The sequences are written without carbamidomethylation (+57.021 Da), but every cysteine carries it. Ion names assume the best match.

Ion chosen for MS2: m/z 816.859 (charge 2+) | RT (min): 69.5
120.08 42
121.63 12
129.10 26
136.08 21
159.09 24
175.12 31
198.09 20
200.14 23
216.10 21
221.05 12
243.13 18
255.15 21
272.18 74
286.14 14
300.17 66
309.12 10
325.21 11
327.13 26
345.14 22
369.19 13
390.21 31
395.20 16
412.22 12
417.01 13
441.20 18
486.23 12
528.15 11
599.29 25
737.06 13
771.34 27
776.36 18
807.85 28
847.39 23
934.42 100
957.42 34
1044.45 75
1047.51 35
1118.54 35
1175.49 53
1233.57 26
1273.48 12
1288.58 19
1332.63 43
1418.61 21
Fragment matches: 120.08 = F immonium; 136.08 = Y immonium; 159.09 = W immonium; 175.12 = y1; 198.09 = b2-H2O; 216.10 = b2; 243.13 = internal-EL; 327.13 = b3-H2O; 345.14 = b3; 441.20 = b4-NH3; 599.29 = y4; 771.34 = y6; 807.85 = precursor-H2O++; 957.42 = y7; 1044.45 = y8; 1175.49 = y9; 1288.58 = y10
Best match: QSELMSWGDNFYR
Certainty: almost certain
Mods: none | Elemental formula: C72H101N19O23S | Share of listed intensity explained: 42% | Bonds covered: 8 of 12 | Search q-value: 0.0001 | Species: Aspergillus brasiliensis | Neutral mass: 1631.703 Da | Order taken from the database: Q1-S2, G8-D9, N10-Y12

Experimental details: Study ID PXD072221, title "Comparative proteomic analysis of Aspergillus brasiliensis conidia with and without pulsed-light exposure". Sampled organism(s): Aspergillus brasiliensis CBS 101740. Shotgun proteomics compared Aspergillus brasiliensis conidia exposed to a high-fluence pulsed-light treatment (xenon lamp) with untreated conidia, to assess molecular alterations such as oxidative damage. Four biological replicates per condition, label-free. Experimental condition: strain: CBS 101740; material: conidia; treatment: pulsed light; dose: 1.24 J/cm2. Digestion was done with trypsin. Measurements were performed with Q Exactive HF as the instrument.